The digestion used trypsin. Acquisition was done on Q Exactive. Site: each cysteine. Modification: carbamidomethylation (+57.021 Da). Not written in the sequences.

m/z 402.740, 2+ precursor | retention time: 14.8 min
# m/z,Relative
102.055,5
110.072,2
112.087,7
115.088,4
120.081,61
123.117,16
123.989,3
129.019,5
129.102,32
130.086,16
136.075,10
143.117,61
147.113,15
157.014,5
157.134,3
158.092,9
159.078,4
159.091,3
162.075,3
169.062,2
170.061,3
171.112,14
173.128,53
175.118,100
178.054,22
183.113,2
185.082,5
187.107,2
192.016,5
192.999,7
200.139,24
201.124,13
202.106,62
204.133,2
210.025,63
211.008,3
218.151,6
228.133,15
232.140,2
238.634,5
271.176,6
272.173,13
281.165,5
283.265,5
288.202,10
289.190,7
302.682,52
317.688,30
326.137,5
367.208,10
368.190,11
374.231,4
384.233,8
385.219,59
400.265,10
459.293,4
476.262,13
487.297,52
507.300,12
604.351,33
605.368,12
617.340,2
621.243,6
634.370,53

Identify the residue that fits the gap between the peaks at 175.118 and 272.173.
Subtraction gives 97.055, which matches the residue mass of proline (P) (97.053).

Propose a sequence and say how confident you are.
GLFSKPR (99%)

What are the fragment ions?
175.12 y1, 143.12 a2, 120.08 imm(F), 634.37 y5, 487.30 y4, 317.69 y5^2+, 171.11 b2, 272.17 y2, 400.27 y3, 158.09 y1-NH3, 112.09 imm(R-NH3), 374.23 y6^2+, 617.34 y5-NH3

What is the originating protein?
Cell shape-determining protein Mbl (mbl, P39751), residues 91 to 97.

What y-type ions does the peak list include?
y1, y2, y3, y4, y5 and y6.

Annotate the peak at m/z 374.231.
That's y6^2+ at m/z 374.231, in other words the last 6 residues (LFSKPR), charge 2+.

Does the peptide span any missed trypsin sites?
Zero missed sites.